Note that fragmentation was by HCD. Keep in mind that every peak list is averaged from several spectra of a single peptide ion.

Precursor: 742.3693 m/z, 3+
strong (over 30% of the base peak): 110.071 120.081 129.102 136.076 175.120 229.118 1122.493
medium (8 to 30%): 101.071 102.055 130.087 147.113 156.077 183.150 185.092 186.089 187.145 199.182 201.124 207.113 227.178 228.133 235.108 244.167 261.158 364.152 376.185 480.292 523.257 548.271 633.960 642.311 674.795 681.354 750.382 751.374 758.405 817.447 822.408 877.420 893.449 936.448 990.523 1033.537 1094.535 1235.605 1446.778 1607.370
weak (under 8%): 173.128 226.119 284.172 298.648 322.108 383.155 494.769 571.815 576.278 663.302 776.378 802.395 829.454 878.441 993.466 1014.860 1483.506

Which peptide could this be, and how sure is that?
RLYTTN[Deamidated]ADGELITIDTADNK
Confidence in the match: 99%
Alternatives: n/a

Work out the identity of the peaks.
imm. E at 102.055, y1-H2O at 129.102, y1-NH3 at 130.087, imm. Y at 136.076, y1 at 147.113, y2 at 261.158, y3 at 376.185, y5 at 548.271, y6 at 663.302, b6 at 750.382, b6 M+1 at 751.374, y7 at 776.378, y8 at 877.420, b8 at 936.448, y9 at 990.523, b9 at 993.466, b10 at 1122.493, b11 at 1235.605

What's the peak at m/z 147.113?
That peak, m/z 147.113, is y1: the last residue (K), charge 1+.

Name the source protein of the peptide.
Uncharacterized protein YncE (yncE, P76116), residues 198 to 217.

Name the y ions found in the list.
y1, y2, y3, y5, y6, y7, y8 and y9.